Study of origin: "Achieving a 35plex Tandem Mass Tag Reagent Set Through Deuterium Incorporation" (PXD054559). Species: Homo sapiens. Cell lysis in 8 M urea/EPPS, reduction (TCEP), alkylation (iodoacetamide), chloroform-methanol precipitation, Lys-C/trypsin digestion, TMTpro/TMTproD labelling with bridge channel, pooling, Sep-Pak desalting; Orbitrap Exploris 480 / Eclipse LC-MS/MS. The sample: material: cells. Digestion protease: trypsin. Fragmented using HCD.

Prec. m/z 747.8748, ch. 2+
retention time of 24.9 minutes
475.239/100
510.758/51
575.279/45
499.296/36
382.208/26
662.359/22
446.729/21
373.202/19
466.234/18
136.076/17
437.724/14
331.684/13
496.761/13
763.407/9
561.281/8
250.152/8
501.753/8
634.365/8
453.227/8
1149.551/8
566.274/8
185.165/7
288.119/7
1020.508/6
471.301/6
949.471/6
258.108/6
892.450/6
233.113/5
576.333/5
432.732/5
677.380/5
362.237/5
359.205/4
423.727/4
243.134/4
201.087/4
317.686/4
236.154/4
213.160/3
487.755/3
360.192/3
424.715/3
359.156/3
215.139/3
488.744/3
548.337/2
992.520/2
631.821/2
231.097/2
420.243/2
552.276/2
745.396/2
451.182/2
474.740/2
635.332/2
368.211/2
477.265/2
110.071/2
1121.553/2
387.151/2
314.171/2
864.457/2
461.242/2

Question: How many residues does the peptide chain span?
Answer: 11 residues in total.

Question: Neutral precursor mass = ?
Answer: The neutral mass is 1493.735 Da, from (m/z − 1.00728) × 2.

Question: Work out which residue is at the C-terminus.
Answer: D, that is, aspartate.

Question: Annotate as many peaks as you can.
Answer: 475.239 is y4, 510.758 is b7(2+), 575.279 is b8(2+), 499.296 is b2, 662.359 is b3, 446.729 is b5(2+), 466.234 is b6-18(2+), 136.076 is imm(Y), 437.724 is b5-18(2+), 763.407 is b4, 501.753 is b7-18(2+), 634.365 is a3, 1149.551 is b8, 566.274 is b8-18(2+), 185.165 is internal LV-28, 288.119 is internal TEG, 1020.508 is b7, 471.301 is a2, 949.471 is b6, 258.108 is internal EGA, 892.450 is b5, 233.113 is y2, 362.237 is b1, 243.134 is internal EL, 201.087 is internal AE, 213.160 is internal LV, 359.156 is internal TEGA, 215.139 is internal EL-28, 992.520 is a7, 631.821 is b9(2+), 231.097 is internal TE, 745.396 is b4-18, 451.182 is internal YTEG, 110.071 is imm(H), 1121.553 is a8, 387.151 is internal EGAE, 314.171 is internal AEL, 864.457 is a5

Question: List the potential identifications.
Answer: [TMTpro]-GHYTEGAELVD
How sure: confident